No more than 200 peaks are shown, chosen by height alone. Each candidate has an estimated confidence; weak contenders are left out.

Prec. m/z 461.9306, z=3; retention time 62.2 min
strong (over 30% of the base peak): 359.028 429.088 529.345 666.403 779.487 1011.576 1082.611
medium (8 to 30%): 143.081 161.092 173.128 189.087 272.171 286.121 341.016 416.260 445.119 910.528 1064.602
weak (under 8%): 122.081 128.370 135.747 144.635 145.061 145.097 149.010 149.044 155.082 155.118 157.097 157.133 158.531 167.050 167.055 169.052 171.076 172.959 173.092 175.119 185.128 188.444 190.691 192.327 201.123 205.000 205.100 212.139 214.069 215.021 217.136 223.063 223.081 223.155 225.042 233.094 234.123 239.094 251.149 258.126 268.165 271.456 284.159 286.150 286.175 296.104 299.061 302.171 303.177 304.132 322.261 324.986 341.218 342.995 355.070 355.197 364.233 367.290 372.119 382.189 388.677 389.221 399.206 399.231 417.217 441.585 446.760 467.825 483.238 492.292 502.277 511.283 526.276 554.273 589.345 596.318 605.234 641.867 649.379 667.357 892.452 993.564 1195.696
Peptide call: TSIATMIHLIQR
Confidence: 0.99
Close rivals: nothing close
Chemical formula: C60H106N18O17S | Calculated mass: 1382.7704 Da | Error: -0.3 ppm | Share of listed intensity explained: 60% | Backbone bonds with an ion: 11 of 11 | Organism: Staphylococcus aureus | Precursor neutral mass: 1382.770 Da
What each peak is: 175.119 is y1, 303.177 is y2, 416.260 is y3, 529.345 is y4, 666.403 is y5, 779.487 is y6, 910.528 is y7, 1011.576 is y8, 1082.611 is y9, 1195.696 is y10, 641.867 is y11^2+, 189.087 is b2, 302.171 is b3, 286.150 is y2-17, 399.231 is y3-17, 649.379 is y5-17, 993.564 is y8-18, 1064.602 is y9-18, 589.345 is y10-18^2+, 171.076 is b2-18, 284.159 is b3-18, 355.197 is b4-18, 161.092 is a2, 145.097 is int. AT-28, 155.082 is int. AT-18, 157.133 is int. IA-28, 173.092 is int. AT, 173.128 is int. SI-28, 185.128 is int. IA, 201.123 is int. SI, 205.100 is int. TM-28, 223.155 is int. IH-28, 233.094 is int. TM, 251.149 is int. IH, 268.165 is int. IAT-18, 286.121 is int. ATM-18, 286.175 is int. IAT, 304.132 is int. ATM, 364.233 is int. IHL, 382.189 is int. MIH, 417.217 is int. IATM, 483.238 is int. TMIH, 492.292 is int. HLIQ

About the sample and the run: Taxonomy: Staphylococcus aureus. Sample details: extract: insoluble protein fraction, trypsin digest. Enzyme: trypsin. Data were collected on Q Exactive.